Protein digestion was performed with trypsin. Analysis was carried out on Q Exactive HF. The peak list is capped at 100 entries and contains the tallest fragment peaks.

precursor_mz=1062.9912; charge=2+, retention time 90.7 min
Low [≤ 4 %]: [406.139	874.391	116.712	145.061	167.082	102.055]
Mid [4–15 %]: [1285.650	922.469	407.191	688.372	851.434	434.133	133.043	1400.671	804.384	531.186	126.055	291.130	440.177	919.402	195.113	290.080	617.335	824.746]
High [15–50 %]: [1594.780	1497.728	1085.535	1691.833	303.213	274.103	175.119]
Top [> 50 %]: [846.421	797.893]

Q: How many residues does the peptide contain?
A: Residues: 19.

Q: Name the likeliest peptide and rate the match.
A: SGEC[Carbamidomethyl]PPPDTVYAYANSLQR - 99%

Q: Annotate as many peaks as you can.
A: y_15^2 at 846.421, y_14^2 at 797.893, y_14 at 1594.780, y_13 at 1497.728, y_9 at 1085.535, y_15 at 1691.833, b_3 at 274.103, y_1 at 175.119, y_11 at 1285.650, y_8 at 922.469, internal PPPD at 407.191, y_6 at 688.372, y_7 at 851.434, b_4 at 434.133, imm. C(cam) at 133.043, y_12 at 1400.671, b_5 at 531.186, internal PP at 195.113, internal EC[Carbamidomethyl] at 290.080, y_5 at 617.335, a_4 at 406.139, b_2 at 145.061, imm. E at 102.055